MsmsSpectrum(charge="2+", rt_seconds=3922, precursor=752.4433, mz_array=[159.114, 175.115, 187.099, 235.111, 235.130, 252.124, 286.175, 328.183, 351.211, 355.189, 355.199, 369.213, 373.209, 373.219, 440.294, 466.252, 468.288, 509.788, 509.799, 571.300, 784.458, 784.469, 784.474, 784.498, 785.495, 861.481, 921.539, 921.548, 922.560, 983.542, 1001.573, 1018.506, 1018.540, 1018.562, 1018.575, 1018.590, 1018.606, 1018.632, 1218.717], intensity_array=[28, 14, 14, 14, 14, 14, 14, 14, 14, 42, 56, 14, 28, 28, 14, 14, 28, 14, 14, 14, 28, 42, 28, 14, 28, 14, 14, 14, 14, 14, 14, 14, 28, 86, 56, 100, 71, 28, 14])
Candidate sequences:
1. SVVSIPHGPSIIAAR | 90%
Elemental formula: C67H114N20O19 | Calculated monoisotopic mass: 1502.8569 Da | Share of listed intensity explained: 29% | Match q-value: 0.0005 | From protein: Fructose-bisphosphate aldolase 1, chloroplastic (ALDCHL, Q42690) | Residues: 167-181 | Precursor neutral mass: 1502.872 Da | Stretches of unproven order: S1-V3, G8-R15
Annotated peaks: 159.114 -> a2+; 286.175 -> b3+; 355.199 -> b4-H2O+; 373.209 -> b4+; 468.288 -> b5-H2O+; 509.788 -> y10++; 784.469 -> y8+; 921.539 -> y9+; 1018.575 -> y10+; 1218.717 -> y12+

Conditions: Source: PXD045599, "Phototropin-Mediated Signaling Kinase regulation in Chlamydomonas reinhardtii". Taxon: Chlamydomonas reinhardtii. Digested with trypsin. Spectrometer: TripleTOF 5600.